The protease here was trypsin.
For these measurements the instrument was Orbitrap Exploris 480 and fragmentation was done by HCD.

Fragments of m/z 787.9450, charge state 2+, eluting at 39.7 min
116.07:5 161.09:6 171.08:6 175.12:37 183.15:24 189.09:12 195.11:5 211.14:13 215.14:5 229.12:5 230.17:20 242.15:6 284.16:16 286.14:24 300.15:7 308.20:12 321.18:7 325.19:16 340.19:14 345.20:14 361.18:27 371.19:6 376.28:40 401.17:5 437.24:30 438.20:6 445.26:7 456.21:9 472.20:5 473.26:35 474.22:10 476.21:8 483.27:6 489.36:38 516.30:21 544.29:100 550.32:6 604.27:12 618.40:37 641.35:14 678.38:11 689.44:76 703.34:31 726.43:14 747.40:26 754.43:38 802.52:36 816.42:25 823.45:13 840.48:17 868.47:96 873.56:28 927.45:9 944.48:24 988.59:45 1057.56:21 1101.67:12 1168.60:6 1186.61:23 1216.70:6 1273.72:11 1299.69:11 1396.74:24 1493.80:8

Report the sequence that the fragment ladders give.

From precursor m/z 787.9450 and charge 2+, the neutral mass comes to 1573.875 Da.

y series, read from the C-terminus, beginning at water plus a proton (19.018):
y1 376.28: +357.26 = K(+229.16)
y2 489.36: +113.08 = L/I
y3 618.40: +129.04 = E
y4 689.44: +71.04 = A
y5 802.52: +113.08 = L/I
y6 873.56: +71.04 = A
y7 988.59: +115.03 = D
y8 1101.67: +113.08 = L/I
y9 1216.70: +115.03 = D
y10 1273.72: +57.02 = G
From the end of the y ladder to the whole peptide (MH+): 301.16 = an unread stretch

Reading from the N-terminal end, the b series starts at a proton (1.007):
b2 189.09: +188.08 = maybe S + T; order not shown
b? 474.22: +285.13 = maybe E + R, or V + W; order not shown

From b 189.09, y 1273.72 and the neutral mass: 113.08 = L/I

Partial sequence: [188.08 Da]LGDLDALAELK[+229.1629]. L stands for leucine or isoleucine, which have the same mass.

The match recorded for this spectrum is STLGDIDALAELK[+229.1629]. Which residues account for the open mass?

188.08: ST, 188.080 by calculation
The peptide's calculated mass is 1573.877 Da.

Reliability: 99%
Peak annotations: 161.09 a(2), 171.08 b(2)-H2O, 189.09 b(2), 230.17 cleaved tag, 284.16 b(3)-H2O, 286.14 int(LGD), 300.15 int(IDA), 371.19 int(DALA), 376.28 y(1), 401.17 int(GDID), 456.21 b(5)-H2O, 474.22 b(5), 489.36 y(2), 618.40 y(3), 689.44 y(4), 802.52 y(5), 873.56 y(6), 988.59 y(7), 1101.67 y(8), 1216.70 y(9), 1273.72 y(10)